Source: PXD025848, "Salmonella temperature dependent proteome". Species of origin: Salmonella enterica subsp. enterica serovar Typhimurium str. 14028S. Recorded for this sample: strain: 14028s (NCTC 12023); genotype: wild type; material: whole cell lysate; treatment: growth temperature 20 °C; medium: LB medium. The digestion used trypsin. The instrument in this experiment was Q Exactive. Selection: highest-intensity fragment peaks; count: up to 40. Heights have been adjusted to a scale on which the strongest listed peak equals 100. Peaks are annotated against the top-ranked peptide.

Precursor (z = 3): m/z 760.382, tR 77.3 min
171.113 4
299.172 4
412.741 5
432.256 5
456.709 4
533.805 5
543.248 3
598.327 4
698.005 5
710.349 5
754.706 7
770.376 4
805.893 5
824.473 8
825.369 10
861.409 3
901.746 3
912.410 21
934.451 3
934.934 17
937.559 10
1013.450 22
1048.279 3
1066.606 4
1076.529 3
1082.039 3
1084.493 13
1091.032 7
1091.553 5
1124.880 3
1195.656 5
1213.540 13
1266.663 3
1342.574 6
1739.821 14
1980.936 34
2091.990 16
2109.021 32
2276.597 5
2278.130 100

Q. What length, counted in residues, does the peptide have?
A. The peptide has 19 residues.

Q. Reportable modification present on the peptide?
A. The answer is no.

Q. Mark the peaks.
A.
  432.256 y(3) +REK
  710.349 y(5) +YD
  825.369 y(6) +D
  912.410 y(7) +S
  456.709 y(7)++
  1013.450 y(8) +T
  1084.493 y(9) +A
  1213.540 y(10) +E
  1342.574 y(11) +E
  934.451 y(15)++
  1980.936 y(16) +I
  2109.021 y(17) +Q
  171.113 b(2) +VA
  299.172 b(3) +Q
  824.473 b(7)
  412.741 b(7)++
  937.559 b(8) +I
  1066.606 b(9) +E
  533.805 b(9)++
  1195.656 b(10) +E
  598.327 b(10)++
  1266.663 b(11) +A
  2091.990 y(17)-NH3
  1082.039 y(18)-NH3++
  754.706 precursor-NH3+++

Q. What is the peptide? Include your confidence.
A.
1. VAQIRQQIEEATSDYDREK, very strong